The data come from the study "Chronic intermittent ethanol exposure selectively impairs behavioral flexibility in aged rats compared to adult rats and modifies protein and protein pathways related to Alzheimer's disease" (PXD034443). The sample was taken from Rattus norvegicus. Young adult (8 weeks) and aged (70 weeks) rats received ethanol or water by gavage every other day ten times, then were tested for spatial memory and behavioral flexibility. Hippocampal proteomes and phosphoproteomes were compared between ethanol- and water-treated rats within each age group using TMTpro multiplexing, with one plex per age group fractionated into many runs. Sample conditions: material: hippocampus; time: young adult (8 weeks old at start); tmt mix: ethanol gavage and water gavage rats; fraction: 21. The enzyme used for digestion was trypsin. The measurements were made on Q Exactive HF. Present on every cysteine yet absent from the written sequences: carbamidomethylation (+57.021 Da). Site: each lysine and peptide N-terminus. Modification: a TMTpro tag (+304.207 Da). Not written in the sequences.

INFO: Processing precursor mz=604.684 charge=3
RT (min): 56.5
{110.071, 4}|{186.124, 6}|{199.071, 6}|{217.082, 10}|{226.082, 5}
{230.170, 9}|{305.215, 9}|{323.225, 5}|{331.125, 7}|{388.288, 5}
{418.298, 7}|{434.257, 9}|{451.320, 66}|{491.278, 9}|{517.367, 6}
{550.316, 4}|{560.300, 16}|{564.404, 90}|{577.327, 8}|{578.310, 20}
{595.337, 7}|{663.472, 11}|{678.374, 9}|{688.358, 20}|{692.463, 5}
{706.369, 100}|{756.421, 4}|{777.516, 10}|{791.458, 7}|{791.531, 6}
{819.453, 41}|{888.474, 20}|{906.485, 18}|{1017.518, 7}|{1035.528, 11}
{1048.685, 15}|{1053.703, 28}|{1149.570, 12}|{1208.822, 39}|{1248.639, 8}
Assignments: 451.320 is y(1), 564.404 is y(2), 663.472 is y(3), 777.516 is y(4), 434.257 is b(1), 491.278 is b(2), 578.310 is b(3), 706.369 is b(4), 819.453 is b(5), 906.485 is b(6), 1035.528 is b(7), 1149.570 is b(8), 1248.639 is b(9), 560.300 is b(3)-H2O, 688.358 is b(4)-H2O, 888.474 is b(6)-H2O, 1017.518 is b(7)-H2O, 550.316 is a(3), 678.374 is a(4), 791.458 is a(5), 199.071 is int SE-H2O, 217.082 is int SE, 331.125 is int SEN, 305.215 is intact tag
Peptide candidates:
  EGSQLSENVLK [very high]
Calculated mass: 1811.0286 Da | Explained intensity: 77%